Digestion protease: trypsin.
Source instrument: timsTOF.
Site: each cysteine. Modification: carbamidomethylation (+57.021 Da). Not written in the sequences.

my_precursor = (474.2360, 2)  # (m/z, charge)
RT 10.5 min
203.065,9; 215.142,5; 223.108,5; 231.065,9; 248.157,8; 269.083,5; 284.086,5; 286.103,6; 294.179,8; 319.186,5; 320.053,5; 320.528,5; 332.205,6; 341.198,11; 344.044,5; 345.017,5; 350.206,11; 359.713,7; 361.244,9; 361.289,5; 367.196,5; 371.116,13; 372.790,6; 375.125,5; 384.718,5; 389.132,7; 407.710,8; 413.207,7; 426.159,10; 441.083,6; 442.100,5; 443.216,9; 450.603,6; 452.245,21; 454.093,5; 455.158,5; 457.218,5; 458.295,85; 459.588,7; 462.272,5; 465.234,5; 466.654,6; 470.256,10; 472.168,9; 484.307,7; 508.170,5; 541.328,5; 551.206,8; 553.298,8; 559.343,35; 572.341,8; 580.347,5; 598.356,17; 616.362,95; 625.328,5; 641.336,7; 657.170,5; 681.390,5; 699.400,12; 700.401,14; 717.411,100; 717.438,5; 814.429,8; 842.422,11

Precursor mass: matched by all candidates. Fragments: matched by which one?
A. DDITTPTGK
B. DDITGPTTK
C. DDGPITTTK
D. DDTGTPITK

Option D.

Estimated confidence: firm
What each peak is:
203.065  a2
231.065  b2
248.157  y2
350.206  y7-H2O++
361.244  y3
371.116  b4-H2O
389.132  b4
458.295  y4
465.234  precursor-H2O++
472.168  b5-H2O
541.328  y5-H2O
559.343  y5
598.356  y6-H2O
616.362  y6
699.400  y7-H2O
717.411  y7
814.429  y8-H2O